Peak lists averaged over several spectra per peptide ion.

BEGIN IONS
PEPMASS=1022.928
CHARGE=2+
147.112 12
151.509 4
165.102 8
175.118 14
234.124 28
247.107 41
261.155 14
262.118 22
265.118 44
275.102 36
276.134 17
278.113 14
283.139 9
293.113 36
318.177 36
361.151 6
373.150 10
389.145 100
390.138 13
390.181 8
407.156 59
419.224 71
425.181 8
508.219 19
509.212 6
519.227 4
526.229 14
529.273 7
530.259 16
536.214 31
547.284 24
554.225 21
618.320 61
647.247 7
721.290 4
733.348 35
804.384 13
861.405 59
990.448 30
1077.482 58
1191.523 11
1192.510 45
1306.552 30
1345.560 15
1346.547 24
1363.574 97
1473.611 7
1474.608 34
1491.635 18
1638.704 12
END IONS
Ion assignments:
m/z 147.112: y1
m/z 261.155: y2
m/z 318.177: y3
m/z 419.224: y4
m/z 547.284: y5
m/z 618.320: y6
m/z 733.348: y7
m/z 804.384: y8
m/z 861.405: y9
m/z 990.448: y10
m/z 1077.482: y11
m/z 1192.510: y12
m/z 1306.552: y13
m/z 1363.574: y14
m/z 1491.635: y15
m/z 1638.704: y16
m/z 293.113: b2
m/z 407.156: b3
m/z 554.225: b4
m/z 529.273: y5-H2O
m/z 530.259: y5-NH3
m/z 1345.560: y14-H2O
m/z 1346.547: y14-NH3
m/z 1473.611: y15-H2O
m/z 1474.608: y15-NH3
m/z 275.102: b2-H2O
m/z 389.145: b3-H2O
m/z 536.214: b4-H2O
m/z 721.290: b6-H2O
m/z 265.118: a2
m/z 526.229: a4
m/z 234.124: internal-NF-CO
m/z 262.118: internal-NF
m/z 276.134: internal-FQ
m/z 278.113: internal-YN
m/z 390.181: internal-NFQ
m/z 425.181: internal-YNF
Best hit: EYNFQGNN[+0.9840]SEGADAQTGNK [leaning, 80%]; EYNFQGN[+0.9840]NSEGADAQTGNK [doubtful, 15%]
From protein: Outer membrane porin F (ompF, P02931)

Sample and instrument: The sample derives from Escherichia coli. For these spectra the fragmentation method was HCD.